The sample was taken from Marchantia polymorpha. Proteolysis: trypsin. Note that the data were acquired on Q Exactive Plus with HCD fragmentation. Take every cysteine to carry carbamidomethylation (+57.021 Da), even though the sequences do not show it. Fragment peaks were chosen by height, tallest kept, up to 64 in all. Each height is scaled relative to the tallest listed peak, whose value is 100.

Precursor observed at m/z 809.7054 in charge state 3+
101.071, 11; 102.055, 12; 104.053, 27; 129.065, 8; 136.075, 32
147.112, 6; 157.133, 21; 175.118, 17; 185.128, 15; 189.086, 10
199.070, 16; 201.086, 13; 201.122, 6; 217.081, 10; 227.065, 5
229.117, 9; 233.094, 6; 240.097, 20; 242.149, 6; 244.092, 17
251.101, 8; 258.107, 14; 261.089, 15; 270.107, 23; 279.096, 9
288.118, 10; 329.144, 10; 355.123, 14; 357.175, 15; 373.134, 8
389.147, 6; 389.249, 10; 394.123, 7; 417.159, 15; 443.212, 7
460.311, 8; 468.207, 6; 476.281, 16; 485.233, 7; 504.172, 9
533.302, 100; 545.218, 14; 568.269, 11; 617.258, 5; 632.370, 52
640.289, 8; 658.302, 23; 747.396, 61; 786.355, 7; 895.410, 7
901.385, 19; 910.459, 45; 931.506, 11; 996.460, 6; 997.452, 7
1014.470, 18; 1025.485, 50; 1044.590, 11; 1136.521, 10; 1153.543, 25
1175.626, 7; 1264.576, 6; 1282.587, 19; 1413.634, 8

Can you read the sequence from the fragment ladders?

A precursor at m/z 809.7054 with charge 3+ means a neutral mass of 2426.094 Da.

y-ion series, C-terminus onward, starting at 19.018 (water plus a proton):
y1 175.118: +156.100 = R
y3 389.249: +214.131 = a gap that may be L/I + T (this step gives no order)
y4 476.281: +87.032 = S
y5 533.302: +57.021 = G
y6 632.370: +99.068 = V
y7 747.396: +115.026 = D
y8 910.459: +163.063 = Y
y9 1025.485: +115.026 = D
y10 1153.543: +128.058 = Q
y11 1282.587: +129.044 = E
y12 1413.634: +131.047 = M
Delta mass, final y ion to intact peptide (MH+): 1013.47 = residues not identified by this step

b-ion ladder, read starting at the N-terminus, from a single proton (1.007):
b2 217.081: +216.074 = a gap that may be D + T, or E + S (this step gives no order)
b3 288.118: +71.037 = A
b4 417.159: +129.041 = E
b5 545.218: +128.059 = Q
b6 658.302: +113.084 = L/I
b7 786.355: +128.053 = Q
b8 901.385: +115.030 = D
b9 1014.470: +113.085 = L/I

The steps fix {216.074}AEQLQDLMEQDYDVGS{214.131}R, where a mass stands for residues that they leave open. Any L could be I.

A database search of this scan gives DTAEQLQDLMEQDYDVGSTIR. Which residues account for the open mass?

216.074 Da is DT, whose residues add up to 216.075.
214.131 Da is TI, whose residues add up to 214.132.
Whole peptide: calculated 2426.091 Da, measured 2426.094.

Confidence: confident, 99%
Identified fragments: y1 = 175.118, y3 = 389.249, y4 = 476.281, y5 = 533.302, y6 = 632.370, y7 = 747.396, y8 = 910.459, y9 = 1025.485, y10 = 1153.543, y11 = 1282.587, y12 = 1413.634, b2 = 217.081, b3 = 288.118, b4 = 417.159, b5 = 545.218, b6 = 658.302, b7 = 786.355, b8 = 901.385, b9 = 1014.470, y10-NH3 = 1136.521, y10-H2O^2 = 568.269, y11-H2O = 1264.576, b2-H2O = 199.070, b3-H2O = 270.107, b6-H2O = 640.289, b9-H2O = 996.460, a2 = 189.086, internal AE = 201.086, internal DL-CO = 201.122, internal DL = 229.117, internal ME-CO = 233.094, internal EQ-H2O = 240.097, internal QL = 242.149, internal QD = 244.092, internal DY-CO = 251.101, internal EQ = 258.107, internal ME = 261.089, internal DY = 279.096, internal AEQ = 329.144, internal EQD-H2O = 355.123, internal LQD = 357.175, internal EQD = 373.134, internal MEQ = 389.147, internal DYD = 394.123, internal QLQD = 485.233, internal MEQD = 504.172, imm. Q = 101.071, imm. E = 102.055, imm. M = 104.053, imm. Y = 136.075